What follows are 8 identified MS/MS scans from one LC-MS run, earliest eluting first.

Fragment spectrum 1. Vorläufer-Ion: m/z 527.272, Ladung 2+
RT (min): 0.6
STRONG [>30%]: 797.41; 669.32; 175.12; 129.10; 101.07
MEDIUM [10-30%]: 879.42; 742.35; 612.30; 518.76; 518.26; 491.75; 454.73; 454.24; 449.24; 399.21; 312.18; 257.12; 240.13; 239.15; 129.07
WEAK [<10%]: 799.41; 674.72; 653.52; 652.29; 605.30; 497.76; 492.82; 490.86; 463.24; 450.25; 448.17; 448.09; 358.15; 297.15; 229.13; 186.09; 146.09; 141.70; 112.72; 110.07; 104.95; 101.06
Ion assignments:
* 175.12 = y1 +R
* 312.18 = y2 +H
* 449.24 = y3 +H
* 612.30 = y4 +Y
* 669.32 = y5 +G
* 797.41 = y6 +K
* 399.21 = y6++
* 463.24 = y7++ +Q
* 491.75 = y8++ +G
* 129.07 = b2 +AG
* 257.12 = b3 +Q
* 605.30 = b6 +KGY
* 742.35 = b7 +H
* 879.42 = b8 +H
* 652.29 = y5-NH3
* 454.73 = y7-NH3++
* 101.07 = a2
* 229.13 = a3
* 518.26 = prec-H2O++
* 518.76 = prec-NH3++
* 186.09 = internal-GQ
* 358.15 = internal-GYH
* 110.07 = Imm-H
Ranked matches:
- AGQKGYHHR - very high
Chemical formula: C45H68N18O12
Monoisotopic mass: 1052.5264 Da

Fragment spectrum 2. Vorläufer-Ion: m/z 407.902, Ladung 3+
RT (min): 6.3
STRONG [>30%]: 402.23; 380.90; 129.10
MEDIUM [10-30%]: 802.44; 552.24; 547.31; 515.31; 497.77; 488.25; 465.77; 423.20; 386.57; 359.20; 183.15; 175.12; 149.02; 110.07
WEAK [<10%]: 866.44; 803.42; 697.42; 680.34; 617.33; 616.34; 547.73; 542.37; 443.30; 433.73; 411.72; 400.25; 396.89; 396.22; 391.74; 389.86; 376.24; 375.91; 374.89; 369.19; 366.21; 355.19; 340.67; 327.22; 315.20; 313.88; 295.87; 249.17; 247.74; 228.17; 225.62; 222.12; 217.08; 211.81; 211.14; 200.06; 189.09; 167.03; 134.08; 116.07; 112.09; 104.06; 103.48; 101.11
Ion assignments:
* 175.12 = y1 +R
* 423.20 = y3 +TM[+15.9949]
* 552.24 = y4 +E
* 680.34 = y5 +K
* 340.67 = y5++
* 866.44 = y7 +SV
* 433.73 = y7++
* 497.77 = y8++ +K
* 547.31 = y9++ +V
* 228.17 = b2 +KV
* 443.30 = b4 +KS
* 542.37 = b5 +V
* 400.25 = b7++ +KE
* 359.20 = y3-CH4SO
* 488.25 = y4-CH4SO
* 616.34 = y5-CH4SO
* 802.44 = y7-CH4SO
* 465.77 = y8-CH4SO++
* 515.31 = y9-CH4SO++
* 211.14 = b2-NH3
* 327.22 = b6-NH3++
* 391.74 = b7-NH3++
* 101.11 = a1
* 386.57 = prec-CH4SO+++
* 402.23 = prec-NH3+++
* 315.20 = internal-VKS
* 112.09 = Imm-R-NH3
Ranked matches:
- KVKSVKETM[+15.9949]R - very high
Chemical formula: C51H96N16O16S
Monoisotopic mass: 1220.6911 Da
Protein: SAM and SH3 domain-containing protein 1 (SASH1, O94885)
Position in protein: 453-462

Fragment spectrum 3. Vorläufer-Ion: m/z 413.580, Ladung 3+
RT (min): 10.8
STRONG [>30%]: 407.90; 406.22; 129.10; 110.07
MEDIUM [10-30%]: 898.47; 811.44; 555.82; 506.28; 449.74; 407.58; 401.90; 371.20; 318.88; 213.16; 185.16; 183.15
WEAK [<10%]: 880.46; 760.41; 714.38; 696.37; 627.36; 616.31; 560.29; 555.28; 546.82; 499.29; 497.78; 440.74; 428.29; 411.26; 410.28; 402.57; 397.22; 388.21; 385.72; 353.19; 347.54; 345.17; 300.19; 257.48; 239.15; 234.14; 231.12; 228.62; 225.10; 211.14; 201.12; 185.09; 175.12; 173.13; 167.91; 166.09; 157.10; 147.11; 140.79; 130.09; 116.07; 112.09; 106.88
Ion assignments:
* 147.11 = y1 +K
* 234.14 = y2 +S
* 371.20 = y3 +H
* 499.29 = y4 +K
* 627.36 = y5 +Q
* 714.38 = y6 +S
* 811.44 = y7 +P
* 406.22 = y7++
* 898.47 = y8 +S
* 449.74 = y8++
* 506.28 = y9++ +I
* 555.82 = y10++ +V
* 428.29 = b4
* 546.82 = b10++
* 129.10 = y1-H2O
* 130.09 = y1-NH3
* 353.19 = y3-H2O
* 696.37 = y6-H2O
* 397.22 = y7-H2O++
* 880.46 = y8-H2O
* 440.74 = y8-H2O++
* 211.14 = b2-NH3
* 410.28 = b4-H2O
* 411.26 = b4-NH3
* 407.58 = prec-H2O+++
* 407.90 = prec-NH3+++
* 157.10 = internal-SP-CO
* 173.13 = internal-IS-CO
* 185.09 = internal-SP
* 185.16 = internal-VI-CO
* 201.12 = internal-IS
* 213.16 = internal-VI
* 225.10 = internal-HS
* 300.19 = internal-VIS
* 110.07 = Imm-H
Ranked matches:
- KVISPSQKHSK - very high
Chemical formula: C54H95N17O16
Monoisotopic mass: 1237.7143 Da
Protein: Putative Polycomb group protein ASXL2 (ASXL2, Q76L83)
Position in protein: 153-163

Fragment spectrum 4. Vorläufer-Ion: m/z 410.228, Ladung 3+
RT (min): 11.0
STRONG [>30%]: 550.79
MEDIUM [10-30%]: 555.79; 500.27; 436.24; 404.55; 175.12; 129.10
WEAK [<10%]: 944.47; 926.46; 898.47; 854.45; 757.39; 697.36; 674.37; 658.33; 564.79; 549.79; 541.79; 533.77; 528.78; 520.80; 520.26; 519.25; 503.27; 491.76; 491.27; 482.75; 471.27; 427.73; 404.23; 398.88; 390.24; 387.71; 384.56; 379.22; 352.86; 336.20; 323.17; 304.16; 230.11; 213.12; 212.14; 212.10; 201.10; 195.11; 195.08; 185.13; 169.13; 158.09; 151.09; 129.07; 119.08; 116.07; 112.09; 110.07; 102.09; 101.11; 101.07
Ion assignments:
* 175.12 = y1 +R
* 304.16 = y2 +E
* 519.25 = y4 +NT
* 387.71 = y6++ +VR
* 436.24 = y7++ +P
* 500.27 = y8++ +Q
* 550.79 = y9++ +T
* 158.09 = y1-NH3
* 658.33 = y5-NH3
* 757.39 = y6-NH3
* 854.45 = y7-NH3
* 427.73 = y7-NH3++
* 491.27 = y8-H2O++
* 491.76 = y8-NH3++
* 541.79 = y9-H2O++
* 212.14 = b2-H2O
* 213.12 = b2-NH3
* 101.11 = a1
* 404.23 = prec-H2O+++
* 404.55 = prec-NH3+++
* 212.10 = internal-TQ-H2O
* 230.11 = internal-TQ
* 471.27 = internal-VRNT
* 697.36 = internal-PVRNTE
* 101.07 = Imm-Q
* 112.09 = Imm-R-NH3
Ranked matches:
- KTQPVRNTER - very high
Chemical formula: C50H89N19O17
Monoisotopic mass: 1227.6684 Da
Protein: Tyrosine-protein kinase Lyn (LYN, P07948)
Position in protein: 20-29

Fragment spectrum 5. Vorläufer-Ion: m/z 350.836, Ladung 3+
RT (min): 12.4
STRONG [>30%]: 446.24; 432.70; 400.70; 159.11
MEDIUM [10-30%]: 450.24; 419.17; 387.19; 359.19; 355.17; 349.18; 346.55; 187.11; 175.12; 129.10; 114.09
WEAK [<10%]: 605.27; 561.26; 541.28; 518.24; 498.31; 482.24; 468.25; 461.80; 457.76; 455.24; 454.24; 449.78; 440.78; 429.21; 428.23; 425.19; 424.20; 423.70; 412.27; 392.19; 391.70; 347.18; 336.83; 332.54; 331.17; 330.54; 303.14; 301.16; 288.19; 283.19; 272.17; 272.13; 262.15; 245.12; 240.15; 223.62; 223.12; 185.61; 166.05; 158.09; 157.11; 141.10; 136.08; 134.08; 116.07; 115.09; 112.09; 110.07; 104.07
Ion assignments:
* 175.12 = y1 +R
* 262.15 = y2 +S
* 349.18 = y3 +S
* 446.24 = y4 +P
* 223.62 = y4++
* 561.26 = y5 +D
* 359.19 = y6++ +R
* 432.70 = y7++ +M[+15.9949]
* 482.24 = y8++ +V
* 187.11 = b2 +SV
* 605.27 = b5 +M[+15.9949]RD
* 303.14 = b5++
* 157.11 = y1-H2O
* 158.09 = y1-NH3
* 245.12 = y2-NH3
* 331.17 = y3-H2O
* 428.23 = y4-H2O
* 429.21 = y4-NH3
* 400.70 = y7-CH4SO++
* 423.70 = y7-H2O++
* 450.24 = y8-CH4SO++
* 159.11 = a2
* 272.13 = internal-RD
* 419.17 = internal-M[+15.9949]RD
* 518.24 = internal-VM[+15.9949]RD
* 112.09 = Imm-R-NH3
Ranked matches:
- SVM[+15.9949]RDPSSR - very high
Chemical formula: C40H71N15O16S
Monoisotopic mass: 1049.4924 Da
Protein: DNA replication licensing factor MCM5 (MCM5, P33992)
Position in protein: 417-425

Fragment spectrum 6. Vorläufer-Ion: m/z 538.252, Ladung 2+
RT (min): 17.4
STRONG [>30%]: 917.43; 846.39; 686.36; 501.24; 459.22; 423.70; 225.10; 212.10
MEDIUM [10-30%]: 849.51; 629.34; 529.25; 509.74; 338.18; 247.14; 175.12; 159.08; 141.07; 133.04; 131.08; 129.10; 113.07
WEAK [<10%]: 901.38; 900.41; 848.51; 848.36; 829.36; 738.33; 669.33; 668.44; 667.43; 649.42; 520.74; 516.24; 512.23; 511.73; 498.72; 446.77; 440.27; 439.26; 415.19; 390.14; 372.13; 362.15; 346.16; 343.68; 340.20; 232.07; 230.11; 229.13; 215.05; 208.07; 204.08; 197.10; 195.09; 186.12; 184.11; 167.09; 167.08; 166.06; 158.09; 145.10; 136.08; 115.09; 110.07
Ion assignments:
* 175.12 = y1 +R
* 338.18 = y2 +Y
* 501.24 = y3 +Y
* 629.34 = y4 +K
* 686.36 = y5 +G
* 343.68 = y5++
* 846.39 = y6 +C[+57.0215]
* 423.70 = y6++
* 917.43 = y7 +A
* 459.22 = y7++
* 509.74 = y8++ +T
* 159.08 = b2 +GT
* 230.11 = b3 +A
* 390.14 = b4 +C[+57.0215]
* 738.33 = b7 +GKY
* 901.38 = b8 +Y
* 158.09 = y1-NH3
* 669.33 = y5-NH3
* 829.36 = y6-NH3
* 415.19 = y6-NH3++
* 900.41 = y7-NH3
* 141.07 = b2-H2O
* 212.10 = b3-H2O
* 372.13 = b4-H2O
* 131.08 = a2
* 362.15 = a4
* 529.25 = prec-H2O++
* 186.12 = internal-GK
* 204.08 = internal-AC[+57.0215]-CO
* 232.07 = internal-AC[+57.0215]
* 346.16 = internal-C[+57.0215]GK
* 133.04 = Imm-C(cam)
* 136.08 = Imm-Y
Ranked matches:
- GTAC[+57.0215]GKYYR - very high
Chemical formula: C46H70N14O14S
Monoisotopic mass: 1074.4917 Da
Protein: Large ribosomal subunit protein eL30 (RPL30, P62888)
Position in protein: 82-90

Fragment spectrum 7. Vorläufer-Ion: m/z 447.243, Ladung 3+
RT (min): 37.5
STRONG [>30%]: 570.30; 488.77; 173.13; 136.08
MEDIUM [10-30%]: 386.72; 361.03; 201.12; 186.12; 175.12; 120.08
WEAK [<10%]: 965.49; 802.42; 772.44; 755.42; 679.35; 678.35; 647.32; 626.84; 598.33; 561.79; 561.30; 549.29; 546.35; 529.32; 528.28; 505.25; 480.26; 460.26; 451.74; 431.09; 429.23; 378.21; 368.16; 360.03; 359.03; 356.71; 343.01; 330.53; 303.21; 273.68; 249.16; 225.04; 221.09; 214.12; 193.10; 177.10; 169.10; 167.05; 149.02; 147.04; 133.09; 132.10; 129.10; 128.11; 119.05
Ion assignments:
* 175.12 = y1 +R
* 303.21 = y2 +K
* 546.35 = y4 +SR
* 273.68 = y4++
* 772.44 = y6 +PE
* 386.72 = y6++
* 460.26 = y7++ +F
* 488.77 = y8++ +G
* 570.30 = y9++ +Y
* 626.84 = y10++ +L
* 201.12 = b2 +SL
* 529.32 = y4-NH3
* 755.42 = y6-NH3
* 378.21 = y6-NH3++
* 451.74 = y7-NH3++
* 480.26 = y8-NH3++
* 561.30 = y9-H2O++
* 561.79 = y9-NH3++
* 647.32 = b6-H2O
* 173.13 = a2
* 193.10 = internal-YG-CO
* 221.09 = internal-YG
* 368.16 = internal-YGF
* 598.33 = internal-PESRK
* 120.08 = Imm-F
* 136.08 = Imm-Y
Ranked matches:
- SLYGFPESRKR - very high
Chemical formula: C60H94N18O17
Monoisotopic mass: 1338.7044 Da
Protein: Epithelial sodium channel subunit gamma (SCNN1G, P51170)
Position in protein: 127-137

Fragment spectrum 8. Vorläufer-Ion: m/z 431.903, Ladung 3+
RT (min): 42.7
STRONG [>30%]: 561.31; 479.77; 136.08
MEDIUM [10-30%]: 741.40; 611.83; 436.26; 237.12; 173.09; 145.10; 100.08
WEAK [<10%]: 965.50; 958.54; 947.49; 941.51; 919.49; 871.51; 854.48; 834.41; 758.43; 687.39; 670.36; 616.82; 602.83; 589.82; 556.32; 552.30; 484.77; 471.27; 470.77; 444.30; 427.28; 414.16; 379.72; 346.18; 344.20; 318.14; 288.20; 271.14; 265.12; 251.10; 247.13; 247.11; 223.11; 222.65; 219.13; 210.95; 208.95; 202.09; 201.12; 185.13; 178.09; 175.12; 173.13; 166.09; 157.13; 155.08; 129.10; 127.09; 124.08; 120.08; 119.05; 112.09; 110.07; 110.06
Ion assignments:
* 175.12 = y1 +R
* 288.20 = y2 +L
* 444.30 = y3 +R
* 222.65 = y3++
* 687.39 = y5 +NE
* 344.20 = y5++
* 758.43 = y6 +A
* 379.72 = y6++
* 871.51 = y7 +L
* 436.26 = y7++
* 958.54 = y8 +S
* 479.77 = y8++
* 561.31 = y9++ +Y
* 611.83 = y10++ +T
* 173.09 = b2 +AT
* 427.28 = y3-NH3
* 556.32 = y4-NH3
* 670.36 = y5-NH3
* 741.40 = y6-NH3
* 854.48 = y7-NH3
* 941.51 = y8-NH3
* 470.77 = y8-H2O++
* 552.30 = y9-H2O++
* 602.83 = y10-H2O++
* 155.08 = b2-H2O
* 318.14 = b3-H2O
* 145.10 = a2
* 157.13 = internal-LA-CO
* 173.13 = internal-SL-CO
* 185.13 = internal-LA
* 201.12 = internal-SL
* 223.11 = internal-YS-CO
* 237.12 = internal-TY-CO
* 247.11 = internal-TY-H2O
* 251.10 = internal-YS
* 265.12 = internal-TY
* 112.09 = Imm-R-NH3
* 136.08 = Imm-Y
Ranked matches:
- ATYSLANERLR - very high
Chemical formula: C55H92N18O18
Monoisotopic mass: 1292.6837 Da
Protein: Mediator of RNA polymerase II transcription subunit 11 (MED11, Q9P086)
Position in protein: 2-12

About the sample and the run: The sample originates from Homo sapiens. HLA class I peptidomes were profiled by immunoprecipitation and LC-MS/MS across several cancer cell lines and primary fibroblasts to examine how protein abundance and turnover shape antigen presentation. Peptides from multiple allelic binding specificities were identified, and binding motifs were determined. The sample: strain: HCC1143; material: cells; extract: HLA class I bound peptides (immunoprecipitation); method: Q Exactive. Fragmented by HCD.